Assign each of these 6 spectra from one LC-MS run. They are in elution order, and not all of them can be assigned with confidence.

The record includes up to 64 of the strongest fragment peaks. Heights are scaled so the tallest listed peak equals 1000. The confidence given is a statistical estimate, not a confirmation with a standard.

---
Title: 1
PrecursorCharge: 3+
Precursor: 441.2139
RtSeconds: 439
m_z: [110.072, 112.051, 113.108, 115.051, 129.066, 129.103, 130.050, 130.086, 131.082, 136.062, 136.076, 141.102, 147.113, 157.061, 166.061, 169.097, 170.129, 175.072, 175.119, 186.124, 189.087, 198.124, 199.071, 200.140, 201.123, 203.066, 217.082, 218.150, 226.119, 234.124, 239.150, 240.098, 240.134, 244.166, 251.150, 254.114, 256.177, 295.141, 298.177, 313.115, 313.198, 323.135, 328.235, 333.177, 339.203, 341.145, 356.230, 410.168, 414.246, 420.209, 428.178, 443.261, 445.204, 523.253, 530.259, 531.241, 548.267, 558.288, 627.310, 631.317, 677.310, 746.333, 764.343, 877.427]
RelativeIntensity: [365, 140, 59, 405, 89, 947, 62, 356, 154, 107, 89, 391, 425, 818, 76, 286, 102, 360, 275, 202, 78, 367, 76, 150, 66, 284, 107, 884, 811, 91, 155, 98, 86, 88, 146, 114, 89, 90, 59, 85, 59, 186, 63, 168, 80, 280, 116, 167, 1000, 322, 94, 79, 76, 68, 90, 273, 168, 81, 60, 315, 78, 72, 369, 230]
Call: SDGK[+57.0215]ISEQSDAK
Estimated confidence: 60%
Competing matches: [+57.0215]-SDGKISEQSDAK (15%)
Localization is not certain.
Assigned peaks under the best match:
129.103	y(1)-18
130.086	y(1)-17
147.113	y(1)
175.072	a(2)
200.140	y(2)-18
201.123	y(2)-17
203.066	b(2)
218.150	y(2)
333.177	y(3)
356.230	internal GK[+57.0215]I
420.209	y(4)
428.178	b(4)-17
443.261	internal GK[+57.0215]IS
445.204	b(4)
530.259	y(5)-18
531.241	y(5)-17
548.267	y(5)
558.288	b(5)
627.310	b(6)-18
677.310	y(6)
746.333	y(7)-18
764.343	y(7)
877.427	y(8)

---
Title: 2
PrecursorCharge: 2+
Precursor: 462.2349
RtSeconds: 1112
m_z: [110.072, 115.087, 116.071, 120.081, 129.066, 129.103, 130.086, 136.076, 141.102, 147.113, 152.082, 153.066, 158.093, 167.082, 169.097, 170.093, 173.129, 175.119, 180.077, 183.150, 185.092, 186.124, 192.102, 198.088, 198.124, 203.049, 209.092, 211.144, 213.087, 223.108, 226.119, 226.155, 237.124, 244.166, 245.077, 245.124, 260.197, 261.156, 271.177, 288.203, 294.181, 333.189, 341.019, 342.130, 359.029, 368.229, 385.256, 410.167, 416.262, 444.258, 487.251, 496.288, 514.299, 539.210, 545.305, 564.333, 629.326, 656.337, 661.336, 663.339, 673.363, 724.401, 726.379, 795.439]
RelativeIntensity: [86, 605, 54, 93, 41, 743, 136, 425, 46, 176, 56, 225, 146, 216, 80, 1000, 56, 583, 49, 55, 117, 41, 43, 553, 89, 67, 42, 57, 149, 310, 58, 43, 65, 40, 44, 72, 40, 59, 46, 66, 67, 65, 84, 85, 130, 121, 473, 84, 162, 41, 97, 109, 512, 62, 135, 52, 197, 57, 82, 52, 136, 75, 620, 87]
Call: QS[-18.0106]PDEPLR
Estimated confidence: 90%
Competing matches: nothing close
Calculated monoisotopic mass: 922.4508 Da
Mass error: +4.8 ppm
Stretches of unproven order: Q1-S2
Assigned peaks:
158.093	y(1)-17
167.082	internal S[-18.0106]P
170.093	a(2)
175.119	y(1)
180.077	b(2)-18
183.150	internal PL-28
185.092	internal PD-28
198.088	b(2)
211.144	internal PL
213.087	internal PD
245.077	internal DE
271.177	y(2)-17
288.203	y(2)
342.130	internal PDE
368.229	y(3)-17
385.256	y(3)
410.167	b(4)
496.288	y(4)-18
514.299	y(4)
539.210	b(5)
629.326	y(5)
726.379	y(6)

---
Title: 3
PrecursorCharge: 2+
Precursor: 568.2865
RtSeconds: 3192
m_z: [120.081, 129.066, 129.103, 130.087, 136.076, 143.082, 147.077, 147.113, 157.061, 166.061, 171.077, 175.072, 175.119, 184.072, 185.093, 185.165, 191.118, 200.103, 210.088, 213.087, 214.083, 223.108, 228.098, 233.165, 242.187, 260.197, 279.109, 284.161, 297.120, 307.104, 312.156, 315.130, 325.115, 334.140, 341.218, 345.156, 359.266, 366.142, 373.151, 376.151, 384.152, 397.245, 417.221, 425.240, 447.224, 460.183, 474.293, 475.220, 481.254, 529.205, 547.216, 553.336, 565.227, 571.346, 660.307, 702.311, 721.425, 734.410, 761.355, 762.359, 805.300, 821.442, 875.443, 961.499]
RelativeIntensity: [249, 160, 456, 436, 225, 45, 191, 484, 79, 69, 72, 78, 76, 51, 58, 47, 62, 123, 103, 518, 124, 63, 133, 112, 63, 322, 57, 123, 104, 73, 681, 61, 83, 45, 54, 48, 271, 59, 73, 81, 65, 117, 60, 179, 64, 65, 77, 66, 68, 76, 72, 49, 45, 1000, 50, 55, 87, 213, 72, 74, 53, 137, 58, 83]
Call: SSGT[-18.0106]SYPDVLK
Estimated confidence: 90%
Competing matches: nothing close
Calculated monoisotopic mass: 1134.5557 Da
Mass error: +2.4 ppm
Stretches of unproven order: G3-T4
Assigned peaks:
129.103	y(1)-18
130.087	y(1)-17
136.076	immonium Y
143.082	internal T[-18.0106]S-28
147.077	a(2)
147.113	y(1)
157.061	b(2)-18
171.077	internal T[-18.0106]S
175.072	b(2)
185.093	internal PD-28
210.088	internal SGT[-18.0106]-18
213.087	internal PD
214.083	b(3)-18
228.098	internal SGT[-18.0106]
242.187	y(2)-18
260.197	y(2)
297.120	b(4)-18
312.156	internal PDV
315.130	b(4)
334.140	internal T[-18.0106]SY
359.266	y(3)
376.151	internal YPD
384.152	b(5)-18
425.240	internal PDVL
474.293	y(4)
475.220	internal YPDV
481.254	y(9)^2
547.216	b(6)-18
553.336	y(5)-18
565.227	b(6)
571.346	y(5)
734.410	y(6)
821.442	y(7)
961.499	y(9)

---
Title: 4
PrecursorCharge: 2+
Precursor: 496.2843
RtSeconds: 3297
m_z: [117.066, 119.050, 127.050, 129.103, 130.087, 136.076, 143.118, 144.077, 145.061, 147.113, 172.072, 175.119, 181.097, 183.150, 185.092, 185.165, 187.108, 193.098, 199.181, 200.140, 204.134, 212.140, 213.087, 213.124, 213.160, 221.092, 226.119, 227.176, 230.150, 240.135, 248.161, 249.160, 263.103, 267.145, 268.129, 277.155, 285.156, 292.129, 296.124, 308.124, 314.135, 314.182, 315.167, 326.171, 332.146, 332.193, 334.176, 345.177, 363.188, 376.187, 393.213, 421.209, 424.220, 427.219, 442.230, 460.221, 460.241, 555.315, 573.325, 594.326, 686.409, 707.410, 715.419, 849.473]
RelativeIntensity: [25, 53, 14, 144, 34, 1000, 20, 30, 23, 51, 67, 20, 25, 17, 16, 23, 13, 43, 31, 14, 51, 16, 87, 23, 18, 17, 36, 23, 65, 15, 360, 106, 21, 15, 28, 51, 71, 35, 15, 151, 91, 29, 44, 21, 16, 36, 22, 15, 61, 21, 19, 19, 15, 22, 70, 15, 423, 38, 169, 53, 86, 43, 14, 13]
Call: NGLLVYQGK
Estimated confidence: 90%
Competing matches: nothing close
Calculated monoisotopic mass: 990.5498 Da
Mass error: +4.2 ppm
Stretches of unproven order: N1-G2, V5-Y6
Assigned peaks:
129.103	y(1)-18
130.087	y(1)-17
136.076	immonium Y
144.077	a(2)
147.113	y(1)
172.072	b(2)
187.108	y(2)-17
204.134	y(2)
267.145	b(3)-18
268.129	b(3)-17
285.156	b(3)
314.182	y(3)-18
315.167	y(3)-17
332.193	y(3)
594.326	y(5)
707.410	y(6)

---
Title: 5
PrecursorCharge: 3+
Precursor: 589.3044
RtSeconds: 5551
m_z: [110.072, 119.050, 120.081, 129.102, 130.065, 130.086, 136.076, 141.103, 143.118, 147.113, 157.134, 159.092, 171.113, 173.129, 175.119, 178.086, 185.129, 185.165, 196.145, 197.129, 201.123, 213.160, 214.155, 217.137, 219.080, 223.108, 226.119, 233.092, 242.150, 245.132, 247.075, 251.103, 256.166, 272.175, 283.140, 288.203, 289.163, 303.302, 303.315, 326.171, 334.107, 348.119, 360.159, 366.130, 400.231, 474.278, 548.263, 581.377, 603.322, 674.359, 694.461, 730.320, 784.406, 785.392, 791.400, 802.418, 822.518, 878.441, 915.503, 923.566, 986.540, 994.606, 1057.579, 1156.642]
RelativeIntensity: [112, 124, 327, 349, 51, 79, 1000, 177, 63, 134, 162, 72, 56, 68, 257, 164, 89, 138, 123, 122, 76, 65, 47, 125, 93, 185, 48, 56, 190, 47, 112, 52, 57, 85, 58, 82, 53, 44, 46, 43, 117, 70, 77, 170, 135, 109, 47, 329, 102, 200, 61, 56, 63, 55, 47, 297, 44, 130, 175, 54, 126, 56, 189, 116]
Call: YSDMIVAAIQAEK[+57.0215]NR
Estimated confidence: 75%
Competing matches: nothing close
Assigned peaks:
136.076	immonium Y
143.118	internal VA-28
157.134	internal AI-28
171.113	internal VA
175.119	y(1)
185.129	internal AI
185.165	internal IV-28
213.160	internal IV
214.155	internal IQ-28
217.137	internal MI-28
219.080	internal DM-28
223.108	a(2)
233.092	b(2)-18
242.150	internal IQ
245.132	internal MI
247.075	internal DM
251.103	b(2)
256.166	internal AAI
289.163	y(2)
334.107	internal SDM
348.119	b(3)-18
360.159	internal DMI
366.130	b(3)
474.278	y(3)
603.322	y(4)
674.359	y(5)
784.406	y(6)-18
785.392	y(6)-17
802.418	y(6)
915.503	y(7)
986.540	y(8)
1057.579	y(9)
1156.642	y(10)

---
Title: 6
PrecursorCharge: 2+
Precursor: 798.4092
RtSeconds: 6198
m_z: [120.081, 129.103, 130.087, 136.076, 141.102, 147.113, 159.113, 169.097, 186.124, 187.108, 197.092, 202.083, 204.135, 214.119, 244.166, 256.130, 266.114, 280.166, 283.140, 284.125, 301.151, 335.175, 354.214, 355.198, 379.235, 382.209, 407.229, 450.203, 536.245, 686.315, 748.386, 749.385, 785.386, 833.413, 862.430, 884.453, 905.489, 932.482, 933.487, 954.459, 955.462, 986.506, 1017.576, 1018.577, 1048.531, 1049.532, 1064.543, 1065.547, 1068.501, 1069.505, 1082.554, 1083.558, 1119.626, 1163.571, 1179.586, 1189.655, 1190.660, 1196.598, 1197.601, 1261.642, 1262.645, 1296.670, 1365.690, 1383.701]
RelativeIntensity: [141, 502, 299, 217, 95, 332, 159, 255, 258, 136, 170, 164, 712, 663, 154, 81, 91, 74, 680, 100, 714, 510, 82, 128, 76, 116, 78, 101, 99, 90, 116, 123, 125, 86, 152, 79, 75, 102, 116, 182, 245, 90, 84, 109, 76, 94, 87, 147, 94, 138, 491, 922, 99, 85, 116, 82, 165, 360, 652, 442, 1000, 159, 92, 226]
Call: VNSVNPTVVLTDMGK, carrying a sodium ion in place of a proton (+21.982 Da) at an undetermined site
Estimated confidence: 90%
Competing matches: nothing close
Assigned peaks:
129.103	y(1)-18
130.087	y(1)-17
147.113	y(1)
186.124	a(2)
187.108	y(2)-17
197.092	b(2)-17
202.083	internal NS
204.135	y(2)
214.119	b(2)
283.140	b(3)-18
284.125	b(3)-17
301.151	b(3)
335.175	y(3)
382.209	b(4)-18
686.315	y(6)
785.386	y(7)
884.453	y(8)
1064.543	y(10)-18
1082.554	y(10)
1196.598	y(11)
1261.642	b(12)

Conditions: The sample was taken from Mus musculus. Proteomic comparison of isolated lung alveolar type 2 cells from postnatal day 21 mice. Mice carry the surfactant protein C I73T knock-in mutation, with or without AT2-specific Emc3 deletion, and are compared with controls. The aim is to see how Emc3 loss changes the proteome altered by the mutation. enzyme=trypsin. Instrument: Q Exactive HF (fragmentation by HCD).